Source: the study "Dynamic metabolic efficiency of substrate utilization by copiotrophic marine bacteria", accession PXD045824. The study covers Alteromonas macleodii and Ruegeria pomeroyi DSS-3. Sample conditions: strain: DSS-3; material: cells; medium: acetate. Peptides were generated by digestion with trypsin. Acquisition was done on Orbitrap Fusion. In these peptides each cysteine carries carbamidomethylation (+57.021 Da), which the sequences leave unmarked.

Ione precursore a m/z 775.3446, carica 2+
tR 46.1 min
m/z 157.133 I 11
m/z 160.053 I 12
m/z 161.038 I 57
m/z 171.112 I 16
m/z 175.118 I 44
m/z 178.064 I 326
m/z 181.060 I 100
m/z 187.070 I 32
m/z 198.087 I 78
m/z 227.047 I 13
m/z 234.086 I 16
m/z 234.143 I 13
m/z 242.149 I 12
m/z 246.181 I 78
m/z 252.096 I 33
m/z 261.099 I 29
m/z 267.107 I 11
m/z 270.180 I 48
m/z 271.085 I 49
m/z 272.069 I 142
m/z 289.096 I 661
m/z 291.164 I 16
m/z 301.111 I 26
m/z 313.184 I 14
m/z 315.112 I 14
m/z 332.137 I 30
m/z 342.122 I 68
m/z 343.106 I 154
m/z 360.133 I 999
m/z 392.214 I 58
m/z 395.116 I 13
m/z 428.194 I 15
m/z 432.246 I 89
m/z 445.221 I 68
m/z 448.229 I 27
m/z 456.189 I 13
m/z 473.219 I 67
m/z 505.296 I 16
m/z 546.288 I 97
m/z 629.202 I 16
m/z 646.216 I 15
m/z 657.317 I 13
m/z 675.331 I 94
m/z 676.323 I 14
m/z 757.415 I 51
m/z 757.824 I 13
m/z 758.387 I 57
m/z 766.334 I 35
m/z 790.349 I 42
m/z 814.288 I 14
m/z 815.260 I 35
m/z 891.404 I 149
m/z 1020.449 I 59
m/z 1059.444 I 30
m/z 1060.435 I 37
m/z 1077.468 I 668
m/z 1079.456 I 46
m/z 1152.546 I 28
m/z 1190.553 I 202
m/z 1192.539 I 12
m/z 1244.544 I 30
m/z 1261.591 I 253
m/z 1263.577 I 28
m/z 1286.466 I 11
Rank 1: CQAIGETDENGEVK (prob. 0.99)
PTMs: only the fixed ones
Elemental formula: C61H100N18O27S
Calculated monoisotopic mass: 1548.6726 Da
Precursor mass error: +1.3 ppm
Share of listed intensity explained: 75%
Backbone bonds with an ion: 9 of 13
From protein: Pyruvate carboxylase (pyc, Q5LU87)
Species: Ruegeria pomeroyi
Order not fixed by the main ion series: C1-Q2, T7-D8, G11-E12, V13-K14
Assigned peaks:
m/z 157.133 I 11 <?>
m/z 160.053 I 12 <?>
m/z 161.038 I 57 <?>
m/z 171.112 I 16 <internal-IG>
m/z 175.118 I 44 <?>
m/z 178.064 I 326 <?>
m/z 181.060 I 100 <?>
m/z 187.070 I 32 <internal-GE>
m/z 198.087 I 78 <?>
m/z 227.047 I 13 <?>
m/z 234.086 I 16 <?>
m/z 234.143 I 13 <?>
m/z 242.149 I 12 <internal-AIG>
m/z 246.181 I 78 <y2>
m/z 252.096 I 33 <?>
m/z 261.099 I 29 <a2>
m/z 267.107 I 11 <?>
m/z 270.180 I 48 <?>
m/z 271.085 I 49 <b2-H2O>
m/z 272.069 I 142 <b2-NH3>
m/z 289.096 I 661 <b2>
m/z 291.164 I 16 <?>
m/z 301.111 I 26 <internal-ENG>
m/z 313.184 I 14 <internal-QAI>
m/z 315.112 I 14 <?>
m/z 332.137 I 30 <a3>
m/z 342.122 I 68 <b3-H2O>
m/z 343.106 I 154 <b3-NH3>
m/z 360.133 I 999 <b3>
m/z 392.214 I 58 <?>
m/z 395.116 I 13 <?>
m/z 428.194 I 15 <?>
m/z 432.246 I 89 <y4>
m/z 445.221 I 68 <a4>
m/z 448.229 I 27 <?>
m/z 456.189 I 13 <b4-NH3>
m/z 473.219 I 67 <b4>
m/z 505.296 I 16 <?>
m/z 546.288 I 97 <y5>
m/z 629.202 I 16 <?>
m/z 646.216 I 15 <?>
m/z 657.317 I 13 <y6-H2O>
m/z 675.331 I 94 <y6>
m/z 676.323 I 14 <?>
m/z 757.415 I 51 <?>
m/z 757.824 I 13 <?>
m/z 758.387 I 57 <?>
m/z 766.334 I 35 <parent-H2O(2+)>
m/z 790.349 I 42 <?>
m/z 814.288 I 14 <?>
m/z 815.260 I 35 <?>
m/z 891.404 I 149 <y8>
m/z 1020.449 I 59 <y9>
m/z 1059.444 I 30 <?>
m/z 1060.435 I 37 <y10-NH3>
m/z 1077.468 I 668 <y10>
m/z 1079.456 I 46 <?>
m/z 1152.546 I 28 <?>
m/z 1190.553 I 202 <y11>
m/z 1192.539 I 12 <?>
m/z 1244.544 I 30 <?>
m/z 1261.591 I 253 <y12>
m/z 1263.577 I 28 <?>
m/z 1286.466 I 11 <?>